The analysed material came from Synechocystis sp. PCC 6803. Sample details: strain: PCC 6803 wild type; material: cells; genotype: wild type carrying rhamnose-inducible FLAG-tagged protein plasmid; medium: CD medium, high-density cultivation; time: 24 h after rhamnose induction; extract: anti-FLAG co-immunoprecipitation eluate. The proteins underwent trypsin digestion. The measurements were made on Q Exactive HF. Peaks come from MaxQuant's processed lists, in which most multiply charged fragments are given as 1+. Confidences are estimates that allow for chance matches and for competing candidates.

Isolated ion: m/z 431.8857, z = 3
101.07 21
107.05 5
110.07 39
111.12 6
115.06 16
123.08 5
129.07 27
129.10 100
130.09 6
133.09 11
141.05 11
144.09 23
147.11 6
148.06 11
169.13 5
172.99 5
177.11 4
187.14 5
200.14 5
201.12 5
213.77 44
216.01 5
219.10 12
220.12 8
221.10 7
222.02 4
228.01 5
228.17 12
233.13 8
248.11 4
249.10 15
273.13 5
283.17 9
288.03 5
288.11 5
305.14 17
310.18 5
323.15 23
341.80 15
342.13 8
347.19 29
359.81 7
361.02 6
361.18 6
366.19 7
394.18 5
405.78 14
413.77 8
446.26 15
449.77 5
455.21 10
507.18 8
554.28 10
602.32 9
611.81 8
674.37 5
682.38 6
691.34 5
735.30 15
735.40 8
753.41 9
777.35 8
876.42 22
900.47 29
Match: AGQHPEDLVKAE - high, 99%
Error: -0.6 ppm | Matched intensity: 36% | Backbone bonds with an ion: 9 of 11 | Species: Synechocystis sp. | Measured neutral mass: 1292.635 Da
Labelled peaks:
101.07,a2
110.07,imm. H
129.07,b2
148.06,y1
219.10,y2
323.15,internal GQH
342.13,internal PED
347.19,y3
366.19,a4
394.18,b4
446.26,y4
455.21,internal PEDL
554.28,internal PEDLV
611.81,y11^2+
674.37,y6
682.38,internal PEDLVK
735.30,b7
900.47,y8